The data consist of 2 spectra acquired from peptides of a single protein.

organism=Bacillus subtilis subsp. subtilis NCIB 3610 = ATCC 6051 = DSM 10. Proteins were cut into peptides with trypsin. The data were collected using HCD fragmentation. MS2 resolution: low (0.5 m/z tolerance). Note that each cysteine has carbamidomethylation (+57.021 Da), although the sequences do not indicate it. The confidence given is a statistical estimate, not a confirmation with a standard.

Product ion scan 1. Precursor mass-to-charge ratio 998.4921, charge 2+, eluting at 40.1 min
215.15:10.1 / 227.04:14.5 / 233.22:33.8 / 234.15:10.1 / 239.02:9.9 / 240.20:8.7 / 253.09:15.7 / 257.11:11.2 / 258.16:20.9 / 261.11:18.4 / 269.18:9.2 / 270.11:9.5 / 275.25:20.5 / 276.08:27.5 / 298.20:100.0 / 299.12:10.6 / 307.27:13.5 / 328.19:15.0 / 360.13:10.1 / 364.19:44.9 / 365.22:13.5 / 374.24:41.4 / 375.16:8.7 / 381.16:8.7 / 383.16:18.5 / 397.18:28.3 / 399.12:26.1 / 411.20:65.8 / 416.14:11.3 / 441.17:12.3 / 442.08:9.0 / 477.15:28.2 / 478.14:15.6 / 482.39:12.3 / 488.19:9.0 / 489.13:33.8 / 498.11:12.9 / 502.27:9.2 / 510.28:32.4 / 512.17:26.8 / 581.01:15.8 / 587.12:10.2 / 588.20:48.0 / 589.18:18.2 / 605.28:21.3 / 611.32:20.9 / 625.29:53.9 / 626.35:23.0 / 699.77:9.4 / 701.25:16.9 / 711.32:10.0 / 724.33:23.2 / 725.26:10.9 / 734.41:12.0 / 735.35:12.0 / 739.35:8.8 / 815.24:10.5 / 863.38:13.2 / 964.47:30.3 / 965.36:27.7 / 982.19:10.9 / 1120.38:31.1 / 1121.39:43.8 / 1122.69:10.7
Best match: IFQGTESLGVTEEQIGCK
ID confidence: very high
Matched peaks: {"233.22": "a2", "261.11": "b2", "307.27": "y2", "364.19": "y3", "365.22": "y3 13C", "477.15": "y4", "605.28": "y5", "734.41": "y6", "863.38": "y7", "964.47": "y8", "1120.38": "y10"}

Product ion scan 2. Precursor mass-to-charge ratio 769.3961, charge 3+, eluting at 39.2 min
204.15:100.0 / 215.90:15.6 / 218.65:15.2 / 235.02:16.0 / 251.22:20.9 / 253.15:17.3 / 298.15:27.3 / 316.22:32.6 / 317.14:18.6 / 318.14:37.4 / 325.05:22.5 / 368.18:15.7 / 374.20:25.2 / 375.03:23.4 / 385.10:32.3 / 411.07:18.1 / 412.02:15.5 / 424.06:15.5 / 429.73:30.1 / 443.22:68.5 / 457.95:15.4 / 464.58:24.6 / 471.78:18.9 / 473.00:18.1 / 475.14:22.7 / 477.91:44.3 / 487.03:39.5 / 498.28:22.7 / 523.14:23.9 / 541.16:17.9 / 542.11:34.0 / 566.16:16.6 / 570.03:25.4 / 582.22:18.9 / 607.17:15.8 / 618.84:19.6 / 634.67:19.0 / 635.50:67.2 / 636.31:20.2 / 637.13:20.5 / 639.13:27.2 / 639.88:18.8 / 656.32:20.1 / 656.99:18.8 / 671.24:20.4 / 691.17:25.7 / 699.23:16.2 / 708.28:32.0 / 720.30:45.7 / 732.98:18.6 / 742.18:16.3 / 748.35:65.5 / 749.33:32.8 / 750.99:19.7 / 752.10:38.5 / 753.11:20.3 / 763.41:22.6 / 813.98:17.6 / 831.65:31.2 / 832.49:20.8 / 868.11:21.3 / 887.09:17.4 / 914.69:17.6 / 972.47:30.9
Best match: RVELHLHSPMSQMDAVTGIGK
ID confidence: very high
Matched peaks: {"204.15": "y2", "318.14": "b5++", "368.18": "b3-NH3", "374.20": "y4", "385.10": "b3", "443.22": "b7++", "475.14": "y5", "487.03": "b8++", "498.28": "b4", "708.28": "b12++", "748.35": "b6", "749.33": "b6 13C", "763.41": "prec-H2O+++", "831.65": "b14++", "972.47": "b8"}

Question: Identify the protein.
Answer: DNA polymerase III PolC-type (polC, P13267).

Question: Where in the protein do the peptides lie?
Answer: RVELHLHSPMSQMDAVTGIGK (334-354), IFQGTESLGVTEEQIGCK (1125-1142).

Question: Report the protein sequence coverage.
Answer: That is 39 of 1437 residues, so 3%.